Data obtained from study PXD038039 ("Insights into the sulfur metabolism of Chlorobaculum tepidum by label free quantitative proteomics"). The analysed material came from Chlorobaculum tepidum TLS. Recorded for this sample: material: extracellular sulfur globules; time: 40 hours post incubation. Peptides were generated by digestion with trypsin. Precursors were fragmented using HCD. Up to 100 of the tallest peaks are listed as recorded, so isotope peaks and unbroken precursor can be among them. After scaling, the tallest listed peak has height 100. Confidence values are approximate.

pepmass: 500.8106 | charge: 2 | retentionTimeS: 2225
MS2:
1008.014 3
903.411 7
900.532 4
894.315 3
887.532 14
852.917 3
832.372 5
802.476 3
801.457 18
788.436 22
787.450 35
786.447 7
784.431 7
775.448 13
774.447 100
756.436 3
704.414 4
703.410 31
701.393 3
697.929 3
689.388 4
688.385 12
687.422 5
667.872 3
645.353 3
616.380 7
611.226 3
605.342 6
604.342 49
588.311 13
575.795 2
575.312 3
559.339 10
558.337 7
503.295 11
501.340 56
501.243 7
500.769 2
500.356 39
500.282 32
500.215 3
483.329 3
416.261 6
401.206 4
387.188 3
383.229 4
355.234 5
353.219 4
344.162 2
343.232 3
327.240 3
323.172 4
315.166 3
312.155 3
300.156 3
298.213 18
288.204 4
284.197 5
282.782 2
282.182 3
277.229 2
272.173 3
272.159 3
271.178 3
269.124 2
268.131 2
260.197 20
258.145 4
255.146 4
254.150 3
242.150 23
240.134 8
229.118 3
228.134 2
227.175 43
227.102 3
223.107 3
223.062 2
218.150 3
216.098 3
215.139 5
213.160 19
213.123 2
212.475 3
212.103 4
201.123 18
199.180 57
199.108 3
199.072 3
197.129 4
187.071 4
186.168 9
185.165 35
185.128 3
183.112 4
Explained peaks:
ion	m/z
y_2	288.204
y_6	604.342
y_7	703.410
y_8	774.447
y_9	887.532
b_2	227.175
b_3	298.213
y_2-NH3	271.178
y_8-H2O	756.436
a_2	199.180
int(LA)	185.128
int(AVG)	228.134
int(VGT-H2O)	240.134
int(SAL-H2O)	254.150
int(VGT)	258.145
int(SAL)	272.159
int(LAV)	284.197
y_6 13C	605.342
y_7 13C	704.414
y_8 13C	775.448
Proposed peptide: ILAVGTSALR
Conf.: confident, 98%
Modifications: none | Elemental formula: C44H81N13O13 | Calculated monoisotopic mass: 999.6077 Da | Error: -1.0 ppm | Intensity explained: 39% | Backbone bonds with an ion: 5 of 9 | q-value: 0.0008 | Taxon: Chlorobaculum tepidum | Precursor neutral mass: 999.607 Da | Residues the ladder does not order: G5-A8, L9-R10